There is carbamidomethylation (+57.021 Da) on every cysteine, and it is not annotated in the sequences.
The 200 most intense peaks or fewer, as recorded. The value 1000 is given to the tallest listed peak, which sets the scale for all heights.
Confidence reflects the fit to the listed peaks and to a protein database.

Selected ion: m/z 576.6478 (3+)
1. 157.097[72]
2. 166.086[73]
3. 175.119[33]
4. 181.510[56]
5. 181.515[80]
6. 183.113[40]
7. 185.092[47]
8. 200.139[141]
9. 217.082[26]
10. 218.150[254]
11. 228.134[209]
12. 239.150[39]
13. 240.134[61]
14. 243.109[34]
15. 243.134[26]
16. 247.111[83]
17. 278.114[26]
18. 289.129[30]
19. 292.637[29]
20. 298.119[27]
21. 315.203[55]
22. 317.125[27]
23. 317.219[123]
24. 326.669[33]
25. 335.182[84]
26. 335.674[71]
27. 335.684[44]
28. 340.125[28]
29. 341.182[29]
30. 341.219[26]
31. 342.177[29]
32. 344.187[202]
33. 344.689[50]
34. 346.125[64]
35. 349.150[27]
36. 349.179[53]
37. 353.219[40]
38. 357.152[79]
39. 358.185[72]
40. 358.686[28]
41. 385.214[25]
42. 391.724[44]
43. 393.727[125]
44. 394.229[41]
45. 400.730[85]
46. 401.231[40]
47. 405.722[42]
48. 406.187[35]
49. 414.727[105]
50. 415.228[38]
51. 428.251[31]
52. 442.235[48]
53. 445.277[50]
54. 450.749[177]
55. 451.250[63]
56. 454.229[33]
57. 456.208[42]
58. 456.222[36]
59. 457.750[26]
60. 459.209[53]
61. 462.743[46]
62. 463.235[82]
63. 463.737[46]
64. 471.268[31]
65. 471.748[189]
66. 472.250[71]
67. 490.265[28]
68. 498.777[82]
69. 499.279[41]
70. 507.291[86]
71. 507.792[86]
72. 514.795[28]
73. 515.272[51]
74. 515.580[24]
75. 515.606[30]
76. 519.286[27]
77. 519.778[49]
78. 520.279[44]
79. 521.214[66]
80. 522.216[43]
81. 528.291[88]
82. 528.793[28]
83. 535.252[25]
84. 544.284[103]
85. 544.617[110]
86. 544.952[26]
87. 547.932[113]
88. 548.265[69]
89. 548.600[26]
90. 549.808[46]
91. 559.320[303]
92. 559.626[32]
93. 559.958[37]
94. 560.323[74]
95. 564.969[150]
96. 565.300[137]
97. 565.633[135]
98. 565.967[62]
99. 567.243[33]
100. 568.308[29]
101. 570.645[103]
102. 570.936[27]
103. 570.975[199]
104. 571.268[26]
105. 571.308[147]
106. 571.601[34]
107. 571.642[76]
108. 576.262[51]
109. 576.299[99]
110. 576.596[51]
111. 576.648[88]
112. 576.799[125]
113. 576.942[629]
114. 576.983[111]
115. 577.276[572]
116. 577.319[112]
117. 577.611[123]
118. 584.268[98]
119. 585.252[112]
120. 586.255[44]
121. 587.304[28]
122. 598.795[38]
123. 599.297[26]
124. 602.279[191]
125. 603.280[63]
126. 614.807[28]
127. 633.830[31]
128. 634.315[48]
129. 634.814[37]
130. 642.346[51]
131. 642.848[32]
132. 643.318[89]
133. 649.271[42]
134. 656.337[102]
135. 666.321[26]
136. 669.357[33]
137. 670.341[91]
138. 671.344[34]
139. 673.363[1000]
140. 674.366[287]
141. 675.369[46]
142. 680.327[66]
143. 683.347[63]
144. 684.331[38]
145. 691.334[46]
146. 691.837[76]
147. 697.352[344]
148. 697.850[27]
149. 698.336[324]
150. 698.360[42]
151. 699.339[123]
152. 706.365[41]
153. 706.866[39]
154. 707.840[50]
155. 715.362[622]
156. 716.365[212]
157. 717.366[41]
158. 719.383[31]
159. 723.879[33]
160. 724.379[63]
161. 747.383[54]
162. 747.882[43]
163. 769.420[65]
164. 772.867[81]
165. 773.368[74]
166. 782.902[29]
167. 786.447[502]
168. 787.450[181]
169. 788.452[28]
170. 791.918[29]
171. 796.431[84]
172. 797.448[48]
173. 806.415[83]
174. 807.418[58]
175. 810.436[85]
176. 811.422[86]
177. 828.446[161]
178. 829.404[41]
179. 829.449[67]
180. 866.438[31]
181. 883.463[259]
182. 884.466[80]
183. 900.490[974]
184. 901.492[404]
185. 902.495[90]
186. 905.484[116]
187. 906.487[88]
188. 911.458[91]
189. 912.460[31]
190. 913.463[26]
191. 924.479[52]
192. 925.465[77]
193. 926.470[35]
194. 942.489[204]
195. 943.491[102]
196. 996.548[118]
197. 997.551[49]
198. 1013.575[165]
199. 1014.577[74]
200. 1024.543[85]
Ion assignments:
- 200.139: y2-18
- 217.082: int(TD)
- 218.150: y2
- 228.134: int(LN)
- 239.150: b2-18
- 240.134: b2-17
- 243.109: int(NQ)
- 243.134: int(EI)
- 292.637: b5-18^2+
- 317.219: y3
- 341.182: b3-17
- 341.219: int(ILN)
- 342.177: int(NLN)
- 346.125: int(TDE)
- 349.179: b6-18^2+
- 357.152: int(NNQ)
- 358.185: b6^2+
- 358.686: b6^2+ isotope
- 385.214: y7-17^2+
- 393.727: y7^2+
- 394.229: y7^2+ isotope
- 405.722: b7-18^2+
- 414.727: b7^2+
- 415.228: b7^2+ isotope
- 428.251: y4-17
- 442.235: y8-17^2+
- 445.277: y4
- 450.749: y8^2+
- 451.250: y8^2+ isotope
- 456.208: b4-17
- 456.222: int(NLNN)
- 459.209: int(TDEI)
- 462.743: b8-18^2+
- 463.235: b8-17^2+
- 463.737: b8-17^2+ isotope
- 471.748: b8^2+
- 472.250: b8^2+ isotope
- 498.777: y9-17^2+
- 499.279: y9-17^2+ isotope
- 507.291: y9^2+
- 507.792: y9^2+ isotope
- 519.286: b9-18^2+
- 519.778: b9-17^2+
- 520.279: b9-17^2+ isotope
- 528.291: b9^2+
- 528.793: b9^2+ isotope
- 559.320: y5
- 560.323: y5 isotope
- 570.645: prec-18^3+
- 570.975: prec-17^3+
- 571.308: prec-17^3+ isotope
- 571.642: prec-17^3+ 2nd isotope
- 576.648: prec^3+
- 576.983: prec^3+ isotope
- 577.319: prec^3+ 2nd isotope
- 584.268: b5-18
- 585.252: b5-17
- 586.255: b5-17 isotope
- 602.279: b5
- 603.280: b5 isotope
- 656.337: y6-17
- 673.363: y6
- 674.366: y6 isotope
- 675.369: y6 2nd isotope
- 697.352: b6-18
- 698.336: b6-17
- 698.360: b6-18 isotope
- 699.339: b6-17 isotope
- 706.365: b12^2+
- 706.866: b12^2+ isotope
- 715.362: b6
- 716.365: b6 isotope
- 717.366: b6 2nd isotope
- 747.383: b13-17^2+
- 747.882: b13-17^2+ isotope
- 769.420: y7-17
- 782.902: b14-17^2+
- 786.447: y7
- 787.450: y7 isotope
- 788.452: y7 2nd isotope
- 791.918: y14-17^2+
- 810.436: b7-18
- 811.422: b7-17
- 828.446: b7
- 829.449: b7 isotope
- 883.463: y8-17
- 884.466: y8-17 isotope
- 900.490: y8
- 901.492: y8 isotope
- 902.495: y8 2nd isotope
- 924.479: b8-18
- 925.465: b8-17
- 926.470: b8-17 isotope
- 942.489: b8
- 943.491: b8 isotope
- 996.548: y9-17
- 997.551: y9-17 isotope
- 1013.575: y9
- 1014.577: y9 isotope
Interpretation: QKTDEILNLNNQVAK (99%)
Modifications: none; Calculated mass: 1726.9214 Da; Mass error: +0.1 ppm; Intensity explained: 64%; Bonds covered: 9 of 14; Protein: Cilia- and flagella-associated protein 73 (FAP73, M1V4Y8); Residues: 195-209; Taxon: Chlamydomonas reinhardtii; Observed mass: 1726.922 Da

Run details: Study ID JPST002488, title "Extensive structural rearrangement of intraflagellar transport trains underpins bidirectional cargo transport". This one is from Chlamydomonas reinhardtii. Recorded for this sample: strain: CC-4422 (dhc1b-3, mt+); genotype: dhc1b-3 temperature-sensitive dynein-2 heavy chain mutant; material: cilia; treatment: 34 °C for 10 hours, in situ DSSO cross-linking; medium: Tris-acetate-phosphate (TAP); extract: DSSO cross-linked peptides, size exclusion chromatography fraction; fraction: SEC B12. Proteolysis was carried out with trypsin. Recorded on Orbitrap Eclipse.